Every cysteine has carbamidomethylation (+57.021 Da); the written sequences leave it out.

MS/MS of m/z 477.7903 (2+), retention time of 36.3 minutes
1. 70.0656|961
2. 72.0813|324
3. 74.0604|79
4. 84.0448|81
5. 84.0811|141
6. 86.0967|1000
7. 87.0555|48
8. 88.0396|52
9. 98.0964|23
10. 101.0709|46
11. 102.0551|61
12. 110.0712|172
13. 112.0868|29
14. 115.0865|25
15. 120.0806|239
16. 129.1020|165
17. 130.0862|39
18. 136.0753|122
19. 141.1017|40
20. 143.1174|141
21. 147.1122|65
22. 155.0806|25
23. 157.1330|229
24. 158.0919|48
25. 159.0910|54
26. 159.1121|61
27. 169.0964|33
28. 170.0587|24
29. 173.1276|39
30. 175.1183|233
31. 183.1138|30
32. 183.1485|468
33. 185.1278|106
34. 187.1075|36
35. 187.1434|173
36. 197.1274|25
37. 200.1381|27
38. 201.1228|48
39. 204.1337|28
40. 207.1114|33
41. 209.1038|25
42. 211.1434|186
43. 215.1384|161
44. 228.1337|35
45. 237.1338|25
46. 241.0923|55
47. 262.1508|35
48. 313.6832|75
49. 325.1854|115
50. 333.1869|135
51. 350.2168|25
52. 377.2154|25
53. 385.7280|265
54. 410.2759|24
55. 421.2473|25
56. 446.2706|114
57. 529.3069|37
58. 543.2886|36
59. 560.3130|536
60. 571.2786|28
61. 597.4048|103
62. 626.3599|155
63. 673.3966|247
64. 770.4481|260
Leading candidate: LAPLNIASR 99%
Elemental formula: C42H75N13O12
Calculated mass: 953.5658 Da
Precursor error: +0.2 ppm
Bonds covered: 8 of 8
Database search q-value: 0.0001
Source protein: Uncharacterized protein (PHATRDRAFT_38174, B7G553)
Position in protein: 466-474
Protein's organism: Phaeodactylum tricornutum
Measured neutral mass: 953.566 Da
Stretches of unproven order: none
Assigned peaks: immonium L/I = 86.0967, immonium P = 70.0656, y5 = 560.3130, internal-PL-CO = 183.1485, y7^2 = 385.7280, y7 = 770.4481, y6 = 673.3966, y1 = 175.1183, a2 = 157.1330, internal-PL = 211.1434, y3 = 333.1869, internal-PLN = 325.1854, y4 = 446.2706, b2 = 185.1278, immonium N = 87.0555, y1-NH3 = 158.0919, internal-AP-CO = 141.1017, y5-NH3 = 543.2886, internal-LN = 228.1337, y2 = 262.1508, internal-AP = 169.0964, immonium R-NH3 = 112.0868, internal-LN-CO = 200.1381, y8^2 = 421.2473, y7-NH3^2 = 377.2154

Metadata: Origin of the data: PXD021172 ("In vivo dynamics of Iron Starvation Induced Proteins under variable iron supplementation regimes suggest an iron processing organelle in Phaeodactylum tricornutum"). Organism of origin: Phaeodactylum tricornutum. The sample: material: cells. For digestion, trypsin was used. Acquisition instrument: Q Exactive Plus.